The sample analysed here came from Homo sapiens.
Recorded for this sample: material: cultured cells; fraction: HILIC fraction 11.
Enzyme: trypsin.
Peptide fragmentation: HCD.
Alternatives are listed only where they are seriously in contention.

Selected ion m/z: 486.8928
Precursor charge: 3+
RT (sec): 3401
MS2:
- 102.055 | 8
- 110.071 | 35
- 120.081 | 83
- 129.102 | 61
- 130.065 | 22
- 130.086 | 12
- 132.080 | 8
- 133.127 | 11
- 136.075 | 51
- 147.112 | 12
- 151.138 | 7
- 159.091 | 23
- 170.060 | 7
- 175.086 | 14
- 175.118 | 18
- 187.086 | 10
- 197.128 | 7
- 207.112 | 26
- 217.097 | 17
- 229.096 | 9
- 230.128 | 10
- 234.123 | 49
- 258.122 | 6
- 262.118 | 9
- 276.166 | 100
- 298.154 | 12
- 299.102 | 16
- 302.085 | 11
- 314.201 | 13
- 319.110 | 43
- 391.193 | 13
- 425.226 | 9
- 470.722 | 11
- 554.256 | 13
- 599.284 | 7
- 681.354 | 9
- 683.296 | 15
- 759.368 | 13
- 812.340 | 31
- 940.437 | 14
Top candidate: NFAWKEEYDTR
Posterior probability: 99%
Molecular formula: C66H91N17O21
Error: -0.7 ppm
Explained intensity: 55%
Neutral mass: 1457.657 Da
Order not shown by the fragments: N1-F2, A3-W4
Peak identities:
- 102.06: Imm-E
- 120.08: Imm-F
- 136.08: Imm-Y
- 159.09: Imm-W
- 175.12: y1
- 230.13: AW-28 internal
- 234.12: a2
- 258.12: AW internal
- 262.12: b2
- 276.17: y2
- 391.19: y3
- 470.72: y7^2+
- 554.26: y4
- 599.28: y9^2+
- 683.30: y5
- 812.34: y6
- 940.44: y7